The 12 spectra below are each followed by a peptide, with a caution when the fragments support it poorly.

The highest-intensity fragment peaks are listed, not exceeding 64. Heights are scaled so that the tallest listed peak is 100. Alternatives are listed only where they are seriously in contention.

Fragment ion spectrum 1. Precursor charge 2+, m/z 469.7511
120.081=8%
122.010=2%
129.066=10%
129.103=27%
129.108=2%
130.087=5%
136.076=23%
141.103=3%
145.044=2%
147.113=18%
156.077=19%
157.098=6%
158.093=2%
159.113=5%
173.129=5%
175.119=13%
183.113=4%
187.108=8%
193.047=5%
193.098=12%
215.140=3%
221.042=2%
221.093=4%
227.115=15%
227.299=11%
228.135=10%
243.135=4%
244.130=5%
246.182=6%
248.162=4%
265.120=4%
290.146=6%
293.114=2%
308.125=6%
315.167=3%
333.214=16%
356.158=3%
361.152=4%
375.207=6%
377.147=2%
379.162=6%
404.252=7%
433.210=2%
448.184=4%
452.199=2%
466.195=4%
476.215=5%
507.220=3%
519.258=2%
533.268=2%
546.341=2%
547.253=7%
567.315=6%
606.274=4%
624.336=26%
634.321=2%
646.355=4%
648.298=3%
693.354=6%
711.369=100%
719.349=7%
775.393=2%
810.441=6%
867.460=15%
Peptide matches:
1) AGVSGYASVK: firm, 99%
Molecular formula: C41H67N11O14
Precursor error: +0.8 ppm
Explained intensity: 64%
Cleavages seen: 9 of 9
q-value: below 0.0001
Interpreted peaks:
m/z 147.113: y1+
m/z 246.182: y2+
m/z 333.214: y3+
m/z 404.252: y4+
m/z 567.315: y5+
m/z 624.336: y6+
m/z 711.369: y7+
m/z 810.441: y8+
m/z 867.460: y9+
m/z 129.066: b2+
m/z 228.135: b3+
m/z 315.167: b4+
m/z 129.103: y1-H2O+
m/z 130.087: y1-NH3+
m/z 693.354: y7-H2O+
m/z 157.098: GV internal
m/z 159.113: VS-CO internal
m/z 187.108: VS internal
m/z 193.098: GY-CO internal
m/z 221.093: GY internal
m/z 244.130: GVS internal
m/z 308.125: SGY internal
m/z 379.162: SGYA internal
m/z 136.076: imm. Y

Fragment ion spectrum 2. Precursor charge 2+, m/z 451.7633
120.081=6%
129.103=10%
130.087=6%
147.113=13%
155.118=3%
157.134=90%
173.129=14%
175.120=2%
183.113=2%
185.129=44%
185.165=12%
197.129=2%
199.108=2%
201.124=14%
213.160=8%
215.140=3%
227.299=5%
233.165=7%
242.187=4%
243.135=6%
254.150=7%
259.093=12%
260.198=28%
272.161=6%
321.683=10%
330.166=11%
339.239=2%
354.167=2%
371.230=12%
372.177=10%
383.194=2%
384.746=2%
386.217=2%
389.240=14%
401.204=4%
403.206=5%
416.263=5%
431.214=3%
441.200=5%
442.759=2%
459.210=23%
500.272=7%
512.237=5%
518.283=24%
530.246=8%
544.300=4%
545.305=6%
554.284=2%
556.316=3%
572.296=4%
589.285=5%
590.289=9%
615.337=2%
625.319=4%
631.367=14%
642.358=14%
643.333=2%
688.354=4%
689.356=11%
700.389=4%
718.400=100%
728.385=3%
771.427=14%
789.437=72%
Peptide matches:
1) IASELEIK: firm, 99%
Molecular formula: C40H71N9O14
Precursor error: -0.0 ppm
Explained intensity: 69%
Cleavages seen: 7 of 7
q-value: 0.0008
Interpreted peaks:
m/z 147.113: y1+
m/z 260.198: y2+
m/z 389.240: y3+
m/z 631.367: y5+
m/z 718.400: y6+
m/z 789.437: y7+
m/z 185.129: b2+
m/z 272.161: b3+
m/z 401.204: b4+
m/z 643.333: b6+
m/z 129.103: y1-H2O+
m/z 130.087: y1-NH3+
m/z 242.187: y2-H2O+
m/z 371.230: y3-H2O+
m/z 700.389: y6-H2O+
m/z 771.427: y7-H2O+
m/z 386.217: y7-H2O++
m/z 254.150: b3-H2O+
m/z 383.194: b4-H2O+
m/z 625.319: b6-H2O+
m/z 157.134: a2+
m/z 615.337: a6+
m/z 442.759: prec-H2O++
m/z 215.140: EL-CO internal
m/z 243.135: EL internal
m/z 330.166: SEL internal
m/z 354.167: ELE-H2O internal
m/z 372.177: ELE internal
m/z 459.210: SELE internal

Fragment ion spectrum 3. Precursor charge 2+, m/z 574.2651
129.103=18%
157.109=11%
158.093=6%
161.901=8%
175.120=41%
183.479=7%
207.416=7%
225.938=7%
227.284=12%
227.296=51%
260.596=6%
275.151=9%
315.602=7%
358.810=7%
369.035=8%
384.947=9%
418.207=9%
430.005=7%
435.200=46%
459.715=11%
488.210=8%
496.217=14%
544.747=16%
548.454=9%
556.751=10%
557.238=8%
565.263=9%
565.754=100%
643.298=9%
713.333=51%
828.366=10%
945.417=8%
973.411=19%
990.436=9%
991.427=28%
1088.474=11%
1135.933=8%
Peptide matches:
1) RYDAHSGGER: firm, 99%
Molecular formula: C46H70N18O17
Precursor error: -0.9 ppm
Explained intensity: 60%
Cleavages seen: 6 of 9
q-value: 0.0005
Interpreted peaks:
m/z 175.120: y1+
m/z 418.207: y4+
m/z 713.333: y7+
m/z 828.366: y8+
m/z 991.427: y9+
m/z 496.217: y9++
m/z 435.200: b3+
m/z 643.298: b5+
m/z 973.411: b9+
m/z 157.109: y1-H2O+
m/z 158.093: y1-NH3+
m/z 488.210: y5-NH3+
m/z 945.417: a9+
m/z 565.263: prec-H2O++
m/z 565.754: prec-NH3++

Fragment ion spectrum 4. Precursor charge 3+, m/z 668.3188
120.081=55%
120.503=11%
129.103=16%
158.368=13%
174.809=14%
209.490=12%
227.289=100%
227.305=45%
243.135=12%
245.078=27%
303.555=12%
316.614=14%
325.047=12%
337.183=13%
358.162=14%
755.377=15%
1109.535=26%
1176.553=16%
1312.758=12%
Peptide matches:
1) DELLEFFPEQAEFFNK: good, 90%
Molecular formula: C95H131N19O29
Precursor error: -0.7 ppm
Explained intensity: 35%
Cleavages seen: 4 of 15
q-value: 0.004
Interpreted peaks:
m/z 755.377: y6+
m/z 1109.535: y9+
m/z 245.078: b2+
m/z 358.162: b3+
m/z 129.103: y1-H2O+
m/z 120.081: imm. F

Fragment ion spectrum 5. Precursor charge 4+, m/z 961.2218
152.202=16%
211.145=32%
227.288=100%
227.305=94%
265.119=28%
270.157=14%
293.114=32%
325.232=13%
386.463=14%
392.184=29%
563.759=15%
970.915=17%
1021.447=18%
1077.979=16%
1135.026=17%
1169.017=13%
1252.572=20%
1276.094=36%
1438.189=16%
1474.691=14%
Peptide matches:
1) EYVVGGISYPLLPWLITPHDSDHPSDSMVAFNER: tentative, 60%
2) another sequence or form: tentative, 40%
Interpreted peaks:
m/z 1252.572: y11+
m/z 970.915: y17++
m/z 1021.447: y18++
m/z 1077.979: y19++
m/z 1276.094: y22++
m/z 293.114: b2+
m/z 392.184: b3+
m/z 265.119: a2+

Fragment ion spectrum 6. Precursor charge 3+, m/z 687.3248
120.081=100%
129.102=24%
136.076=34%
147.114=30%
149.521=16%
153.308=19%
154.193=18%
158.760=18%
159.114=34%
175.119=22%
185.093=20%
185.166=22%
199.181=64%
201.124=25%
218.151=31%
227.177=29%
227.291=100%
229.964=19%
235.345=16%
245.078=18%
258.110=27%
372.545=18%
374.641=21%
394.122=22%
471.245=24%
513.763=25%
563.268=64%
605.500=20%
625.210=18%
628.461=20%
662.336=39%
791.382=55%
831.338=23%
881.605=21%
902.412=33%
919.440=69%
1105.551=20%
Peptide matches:
1) ILEDYSSFSVQEVSEEAK: good, 90%
Molecular formula: C90H138N20O35
Precursor error: -5.2 ppm
Explained intensity: 58%
Cleavages seen: 9 of 17
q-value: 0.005
Interpreted peaks:
m/z 147.114: y1+
m/z 218.151: y2+
m/z 563.268: y5+
m/z 662.336: y6+
m/z 791.382: y7+
m/z 919.440: y8+
m/z 1105.551: y10+
m/z 227.177: b2+
m/z 471.245: b4+
m/z 129.102: y1-H2O+
m/z 201.124: y2-NH3+
m/z 902.412: y8-NH3+
m/z 199.181: a2+
m/z 245.078: ED internal
m/z 258.110: QE internal
m/z 120.081: imm. F
m/z 136.076: imm. Y

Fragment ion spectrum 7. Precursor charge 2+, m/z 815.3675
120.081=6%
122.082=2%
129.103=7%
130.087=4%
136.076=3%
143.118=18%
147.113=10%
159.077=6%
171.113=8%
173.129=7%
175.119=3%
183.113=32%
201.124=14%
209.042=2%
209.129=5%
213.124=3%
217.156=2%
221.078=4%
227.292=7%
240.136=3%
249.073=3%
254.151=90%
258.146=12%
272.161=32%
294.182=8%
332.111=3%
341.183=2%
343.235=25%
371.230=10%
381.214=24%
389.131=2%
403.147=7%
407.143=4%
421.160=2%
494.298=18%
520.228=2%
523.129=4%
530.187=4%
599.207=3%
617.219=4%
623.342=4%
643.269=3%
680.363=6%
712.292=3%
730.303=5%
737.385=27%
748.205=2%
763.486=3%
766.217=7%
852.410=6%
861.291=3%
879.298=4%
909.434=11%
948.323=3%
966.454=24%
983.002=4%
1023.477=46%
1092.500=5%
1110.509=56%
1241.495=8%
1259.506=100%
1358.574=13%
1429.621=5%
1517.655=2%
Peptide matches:
1) LSAVC(mmts)SGGGDGGEISFK: firm, 99%
Molecular formula: C67H108N18O25S2
Precursor error: +1.8 ppm
Explained intensity: 87%
Cleavages seen: 15 of 16
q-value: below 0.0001
Interpreted peaks:
m/z 147.113: y1+
m/z 294.182: y2+
m/z 381.214: y3+
m/z 494.298: y4+
m/z 623.342: y5+
m/z 680.363: y6+
m/z 737.385: y7+
m/z 852.410: y8+
m/z 909.434: y9+
m/z 966.454: y10+
m/z 1023.477: y11+
m/z 1110.509: y12+
m/z 1259.506: y13+
m/z 1358.574: y14+
m/z 1429.621: y15+
m/z 201.124: b2+
m/z 272.161: b3+
m/z 371.230: b4+
m/z 520.228: b5+
m/z 129.103: y1-H2O+
m/z 130.087: y1-NH3+
m/z 1092.500: y12-H2O+
m/z 1241.495: y13-H2O+
m/z 183.113: b2-H2O+
m/z 254.151: b3-H2O+
m/z 173.129: a2+
m/z 343.235: a4+
m/z 143.118: AV-CO internal
m/z 159.077: SA internal
m/z 171.113: AV internal
m/z 221.078: VC(mmts)-CO internal
m/z 240.136: SAV-H2O internal
m/z 249.073: VC(mmts) internal
m/z 258.146: SAV internal
m/z 407.143: SAVC(mmts) internal
m/z 120.081: imm. F

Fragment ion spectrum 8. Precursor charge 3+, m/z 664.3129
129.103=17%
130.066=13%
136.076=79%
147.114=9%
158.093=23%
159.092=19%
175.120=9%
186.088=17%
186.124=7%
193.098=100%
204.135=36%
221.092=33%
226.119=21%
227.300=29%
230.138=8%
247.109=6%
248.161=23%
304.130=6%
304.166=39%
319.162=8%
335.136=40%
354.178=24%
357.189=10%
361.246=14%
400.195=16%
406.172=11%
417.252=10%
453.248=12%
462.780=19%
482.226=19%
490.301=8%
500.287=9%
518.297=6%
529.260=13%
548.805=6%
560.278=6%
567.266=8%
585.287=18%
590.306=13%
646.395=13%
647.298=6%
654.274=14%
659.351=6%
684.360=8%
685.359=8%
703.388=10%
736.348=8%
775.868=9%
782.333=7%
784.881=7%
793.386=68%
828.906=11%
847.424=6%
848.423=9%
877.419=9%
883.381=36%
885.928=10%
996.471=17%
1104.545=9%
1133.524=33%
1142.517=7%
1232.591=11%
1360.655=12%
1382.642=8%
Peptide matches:
1) GYNAPQQVHITQGDYDGK: firm, 99%
Molecular formula: C86H127N25O30
Precursor error: -0.6 ppm
Explained intensity: 66%
Cleavages seen: 14 of 17
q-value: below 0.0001
Interpreted peaks:
m/z 147.114: y1+
m/z 204.135: y2+
m/z 319.162: y3+
m/z 482.226: y4+
m/z 654.274: y6+
m/z 782.333: y7+
m/z 883.381: y8+
m/z 996.471: y9+
m/z 1133.524: y10+
m/z 567.266: y10++
m/z 1232.591: y11+
m/z 1360.655: y12+
m/z 793.386: y14++
m/z 828.906: y15++
m/z 885.928: y16++
m/z 221.092: b2+
m/z 335.136: b3+
m/z 406.172: b4+
m/z 129.103: y1-H2O+
m/z 186.124: y2-H2O+
m/z 736.348: y13-NH3++
m/z 877.419: y16-NH3++
m/z 193.098: a2+
m/z 158.093: NA-CO internal
m/z 186.088: NA internal
m/z 226.119: PQ internal
m/z 354.178: PQQ internal
m/z 453.248: PQQV internal
m/z 590.306: PQQVH internal
m/z 703.388: PQQVHI internal
m/z 136.076: imm. Y

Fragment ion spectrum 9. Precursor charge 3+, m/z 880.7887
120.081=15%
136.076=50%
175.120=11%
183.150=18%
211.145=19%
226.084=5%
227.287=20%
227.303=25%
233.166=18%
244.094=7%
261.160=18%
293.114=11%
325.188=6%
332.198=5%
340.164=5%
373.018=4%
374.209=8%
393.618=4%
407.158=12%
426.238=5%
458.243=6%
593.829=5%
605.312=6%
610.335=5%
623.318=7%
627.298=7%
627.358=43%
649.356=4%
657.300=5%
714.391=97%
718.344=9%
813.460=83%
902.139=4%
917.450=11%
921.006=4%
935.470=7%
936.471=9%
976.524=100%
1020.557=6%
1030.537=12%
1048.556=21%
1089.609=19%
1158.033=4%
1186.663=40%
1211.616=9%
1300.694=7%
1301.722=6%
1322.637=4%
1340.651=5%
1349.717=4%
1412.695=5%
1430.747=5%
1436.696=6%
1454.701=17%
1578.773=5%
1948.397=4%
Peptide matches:
1) IFAGSFGGPTLYENPLYVSPNQIR: firm, 99%
Molecular formula: C123H182N30O35
Precursor error: +2.2 ppm
Explained intensity: 85%
Cleavages seen: 14 of 23
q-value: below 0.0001
Interpreted peaks:
m/z 175.120: y1+
m/z 627.358: y5+
m/z 714.391: y6+
m/z 813.460: y7+
m/z 976.524: y8+
m/z 1089.609: y9+
m/z 1186.663: y10+
m/z 593.829: y10++
m/z 1300.694: y11+
m/z 261.160: b2+
m/z 332.198: b3+
m/z 623.318: b6+
m/z 935.470: b10+
m/z 1048.556: b11+
m/z 1211.616: b12+
m/z 1340.651: b13+
m/z 1454.701: b14+
m/z 610.335: y5-NH3+
m/z 458.243: b5-H2O+
m/z 605.312: b6-H2O+
m/z 917.450: b10-H2O+
m/z 1030.537: b11-H2O+
m/z 1322.637: b13-H2O+
m/z 1436.696: b14-H2O+
m/z 233.166: a2+
m/z 1020.557: a11+
m/z 183.150: PL-CO internal
m/z 211.145: PL internal
m/z 226.084: EN-H2O internal
m/z 244.094: EN internal
m/z 293.114: YE internal
m/z 325.188: NPL internal
m/z 340.164: PNQ internal
m/z 374.209: PLY internal
m/z 407.158: YEN internal
m/z 718.344: PTLYEN internal
m/z 120.081: imm. F
m/z 136.076: imm. Y

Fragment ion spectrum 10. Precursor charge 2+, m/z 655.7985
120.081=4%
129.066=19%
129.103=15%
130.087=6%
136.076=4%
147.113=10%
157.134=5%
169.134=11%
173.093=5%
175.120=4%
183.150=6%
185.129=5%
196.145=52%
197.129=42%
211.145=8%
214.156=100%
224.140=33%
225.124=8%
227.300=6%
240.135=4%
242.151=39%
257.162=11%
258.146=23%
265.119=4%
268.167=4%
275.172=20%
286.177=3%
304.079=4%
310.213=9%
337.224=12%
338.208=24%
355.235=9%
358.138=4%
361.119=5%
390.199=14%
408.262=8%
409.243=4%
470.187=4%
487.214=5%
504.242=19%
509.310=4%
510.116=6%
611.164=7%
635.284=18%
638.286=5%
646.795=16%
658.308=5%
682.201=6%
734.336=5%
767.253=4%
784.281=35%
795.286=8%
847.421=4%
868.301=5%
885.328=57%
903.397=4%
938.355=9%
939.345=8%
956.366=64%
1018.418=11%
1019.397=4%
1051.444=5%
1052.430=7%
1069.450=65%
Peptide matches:
1) QIIATC(mmts)MNDQK: firm, 99%
Molecular formula: C52H91N15O18S3
Precursor error: -0.3 ppm
Explained intensity: 77%
Cleavages seen: 9 of 10
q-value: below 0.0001
Interpreted peaks:
m/z 147.113: y1+
m/z 275.172: y2+
m/z 390.199: y3+
m/z 504.242: y4+
m/z 635.284: y5+
m/z 784.281: y6+
m/z 885.328: y7+
m/z 956.366: y8+
m/z 1069.450: y9+
m/z 242.151: b2+
m/z 355.235: b3+
m/z 129.103: y1-H2O+
m/z 130.087: y1-NH3+
m/z 257.162: y2-H2O+
m/z 258.146: y2-NH3+
m/z 487.214: y4-NH3+
m/z 767.253: y6-NH3+
m/z 868.301: y7-NH3+
m/z 938.355: y8-H2O+
m/z 939.345: y8-NH3+
m/z 1051.444: y9-H2O+
m/z 1052.430: y9-NH3+
m/z 224.140: b2-H2O+
m/z 225.124: b2-NH3+
m/z 337.224: b3-H2O+
m/z 338.208: b3-NH3+
m/z 408.262: b4-H2O+
m/z 409.243: b4-NH3+
m/z 509.310: b5-H2O+
m/z 658.308: b6-H2O+
m/z 903.397: b8-H2O+
m/z 1018.418: b9-H2O+
m/z 1019.397: b9-NH3+
m/z 214.156: a2+
m/z 646.795: prec-H2O++
m/z 157.134: IA-CO internal
m/z 173.093: AT internal
m/z 185.129: IA internal
m/z 268.167: IAT-H2O internal
m/z 286.177: IAT internal
m/z 358.138: NDQ internal
m/z 361.119: MND internal
m/z 510.116: C(mmts)MND internal

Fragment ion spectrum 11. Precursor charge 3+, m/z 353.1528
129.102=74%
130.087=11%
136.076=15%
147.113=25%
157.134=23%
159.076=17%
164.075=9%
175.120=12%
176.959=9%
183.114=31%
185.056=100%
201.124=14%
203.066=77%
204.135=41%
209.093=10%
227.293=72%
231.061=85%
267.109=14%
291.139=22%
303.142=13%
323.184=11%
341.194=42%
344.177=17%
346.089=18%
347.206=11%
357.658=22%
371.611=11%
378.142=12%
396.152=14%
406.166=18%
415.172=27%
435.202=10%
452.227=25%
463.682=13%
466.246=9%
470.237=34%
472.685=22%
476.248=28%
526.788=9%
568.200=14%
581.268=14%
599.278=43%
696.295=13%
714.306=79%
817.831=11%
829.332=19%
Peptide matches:
1) IDDDEEHGK: firm, 99%
Molecular formula: C42H64N12O20
Precursor error: +0.6 ppm
Explained intensity: 50%
Cleavages seen: 8 of 8
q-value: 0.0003
Interpreted peaks:
m/z 147.113: y1+
m/z 204.135: y2+
m/z 341.194: y3+
m/z 470.237: y4+
m/z 599.278: y5+
m/z 714.306: y6+
m/z 357.658: y6++
m/z 829.332: y7+
m/z 415.172: y7++
m/z 472.685: y8++
m/z 129.102: y1-H2O+
m/z 130.087: y1-NH3+
m/z 323.184: y3-H2O+
m/z 452.227: y4-H2O+
m/z 581.268: y5-H2O+
m/z 291.139: y5-H2O++
m/z 696.295: y6-H2O+
m/z 406.166: y7-H2O++
m/z 463.682: y8-H2O++
m/z 201.124: a2+
m/z 346.089: DDD internal
m/z 378.142: EEH-H2O internal
m/z 396.152: EEH internal

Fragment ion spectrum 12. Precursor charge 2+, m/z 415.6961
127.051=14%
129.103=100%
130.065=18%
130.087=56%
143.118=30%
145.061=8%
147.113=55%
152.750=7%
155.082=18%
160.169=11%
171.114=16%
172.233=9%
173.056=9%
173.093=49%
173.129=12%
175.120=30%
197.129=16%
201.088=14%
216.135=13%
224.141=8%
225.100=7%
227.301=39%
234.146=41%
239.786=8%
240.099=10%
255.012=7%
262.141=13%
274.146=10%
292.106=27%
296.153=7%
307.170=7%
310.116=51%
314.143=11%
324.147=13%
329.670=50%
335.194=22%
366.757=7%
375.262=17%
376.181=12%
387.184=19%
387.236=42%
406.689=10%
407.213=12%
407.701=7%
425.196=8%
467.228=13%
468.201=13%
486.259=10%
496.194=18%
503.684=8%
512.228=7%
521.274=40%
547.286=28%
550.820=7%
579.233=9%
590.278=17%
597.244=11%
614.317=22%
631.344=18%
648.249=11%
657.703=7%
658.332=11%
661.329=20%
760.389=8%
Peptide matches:
1) GDHWTSK: good, 90%
Molecular formula: C36H51N11O12
Precursor error: +7.0 ppm
Explained intensity: 47%
Cleavages seen: 6 of 6
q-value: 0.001
Interpreted peaks:
m/z 147.113: y1+
m/z 234.146: y2+
m/z 335.194: y3+
m/z 521.274: y4+
m/z 658.332: y5+
m/z 329.670: y5++
m/z 387.184: y6++
m/z 173.056: b2+
m/z 310.116: b3+
m/z 496.194: b4+
m/z 597.244: b5+
m/z 129.103: y1-H2O+
m/z 130.087: y1-NH3+
m/z 216.135: y2-H2O+
m/z 292.106: b3-H2O+
m/z 579.233: b5-H2O+
m/z 145.061: a2+
m/z 468.201: a4+
m/z 406.689: prec-H2O++
m/z 425.196: HWT internal
m/z 512.228: HWTS internal

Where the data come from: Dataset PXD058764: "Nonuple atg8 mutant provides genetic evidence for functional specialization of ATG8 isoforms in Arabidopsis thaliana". Sample origin: Arabidopsis thaliana. Conditions of this sample: strain: Col-0; material: seedlings, 7-day-old; extract: streptavidin pull-down of biotinylated proteins, on-bead trypsin digest. Cleaved with trypsin. The instrument in this experiment was Orbitrap Exploris 480; ions were fragmented by HCD.